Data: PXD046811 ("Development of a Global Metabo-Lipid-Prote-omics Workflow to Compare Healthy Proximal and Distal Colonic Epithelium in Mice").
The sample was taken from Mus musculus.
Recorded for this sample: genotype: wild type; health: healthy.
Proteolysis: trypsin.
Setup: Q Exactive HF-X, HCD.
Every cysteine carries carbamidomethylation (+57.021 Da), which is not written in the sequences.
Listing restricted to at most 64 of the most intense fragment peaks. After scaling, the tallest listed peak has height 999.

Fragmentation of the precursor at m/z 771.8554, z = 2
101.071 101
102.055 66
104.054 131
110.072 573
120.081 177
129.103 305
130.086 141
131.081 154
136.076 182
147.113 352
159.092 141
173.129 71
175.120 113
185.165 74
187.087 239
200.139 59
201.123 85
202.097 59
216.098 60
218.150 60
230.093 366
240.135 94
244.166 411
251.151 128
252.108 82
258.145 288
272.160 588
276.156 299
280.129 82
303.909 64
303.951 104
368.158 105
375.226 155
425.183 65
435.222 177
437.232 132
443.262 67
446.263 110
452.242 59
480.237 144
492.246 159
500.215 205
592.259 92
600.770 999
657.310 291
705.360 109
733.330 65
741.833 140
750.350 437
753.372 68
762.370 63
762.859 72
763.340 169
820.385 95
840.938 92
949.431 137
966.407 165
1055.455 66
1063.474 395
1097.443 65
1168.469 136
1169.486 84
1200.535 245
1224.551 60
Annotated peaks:
* 147.11 = y1 +K
* 276.16 = y2 +E
* 375.23 = y3 +V
* 446.26 = y4 +A
* 705.36 = y6 +QM
* 820.39 = y7 +D
* 949.43 = y8 +E
* 1063.47 = y9 +N
* 1200.54 = y10 +H
* 600.77 = y10^2
* 657.31 = y11^2 +L
* 230.09 = b1 +[Carbamyl]-W
* 480.24 = b3 +LH
* 966.41 = b7
* 1097.44 = b8 +M
* 129.10 = y1-18
* 130.09 = y1-17
* 258.15 = y2-18
* 592.26 = y10-17^2
* 202.10 = a1
* 452.24 = a3
* 763.34 = parent-17^2
* 251.15 = int. LH
* 252.11 = int. HN
* 101.07 = Q immonium
* 102.06 = E immonium
* 104.05 = M immonium
* 110.07 = H immonium
* 159.09 = W immonium
Proposed sequence: [Carbamyl]-WLHNEDQMAVEK
Certainty: 90%
Molecular formula: C66H99N19O22S
Mass error: +1.9 ppm
Bonds covered: 11 of 11
Order not fixed by the main ion series: none